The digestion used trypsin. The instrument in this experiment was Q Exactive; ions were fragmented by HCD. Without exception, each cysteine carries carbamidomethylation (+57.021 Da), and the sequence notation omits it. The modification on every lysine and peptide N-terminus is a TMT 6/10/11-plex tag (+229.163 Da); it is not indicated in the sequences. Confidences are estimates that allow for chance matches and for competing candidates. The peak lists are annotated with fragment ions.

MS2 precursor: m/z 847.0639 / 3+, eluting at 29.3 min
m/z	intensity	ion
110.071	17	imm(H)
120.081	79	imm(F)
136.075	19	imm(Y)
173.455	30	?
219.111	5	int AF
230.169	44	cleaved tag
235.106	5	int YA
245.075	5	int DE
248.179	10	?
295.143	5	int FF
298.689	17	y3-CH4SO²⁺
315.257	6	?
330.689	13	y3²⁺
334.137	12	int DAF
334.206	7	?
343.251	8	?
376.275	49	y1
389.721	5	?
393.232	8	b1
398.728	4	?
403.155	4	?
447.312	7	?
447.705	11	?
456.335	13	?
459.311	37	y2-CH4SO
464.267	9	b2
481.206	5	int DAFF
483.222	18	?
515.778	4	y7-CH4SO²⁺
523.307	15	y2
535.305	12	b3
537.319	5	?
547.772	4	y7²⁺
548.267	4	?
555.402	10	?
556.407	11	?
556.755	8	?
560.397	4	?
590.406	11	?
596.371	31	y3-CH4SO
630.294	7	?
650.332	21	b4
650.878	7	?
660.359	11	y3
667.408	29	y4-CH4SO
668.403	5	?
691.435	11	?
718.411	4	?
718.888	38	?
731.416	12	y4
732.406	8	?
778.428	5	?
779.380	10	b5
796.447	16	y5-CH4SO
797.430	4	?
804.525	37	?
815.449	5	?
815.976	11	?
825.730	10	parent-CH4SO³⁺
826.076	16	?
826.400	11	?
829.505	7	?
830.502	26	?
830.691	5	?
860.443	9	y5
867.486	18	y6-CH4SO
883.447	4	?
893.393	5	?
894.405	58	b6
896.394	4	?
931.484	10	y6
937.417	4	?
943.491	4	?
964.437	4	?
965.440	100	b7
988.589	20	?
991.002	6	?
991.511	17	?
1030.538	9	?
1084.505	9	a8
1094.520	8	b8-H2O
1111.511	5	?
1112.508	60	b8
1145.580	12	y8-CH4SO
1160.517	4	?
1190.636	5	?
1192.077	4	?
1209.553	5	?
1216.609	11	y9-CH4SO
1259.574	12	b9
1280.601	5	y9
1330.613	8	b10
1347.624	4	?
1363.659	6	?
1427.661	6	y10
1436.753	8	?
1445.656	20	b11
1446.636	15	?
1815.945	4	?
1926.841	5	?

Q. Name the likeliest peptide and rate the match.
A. YAADEDAFFADYAEAHM[+15.9949]K
ID confidence: very high
Other candidates: -

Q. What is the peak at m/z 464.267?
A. m/z 464.267: b2, the first 2 residues (YA), charge 1+.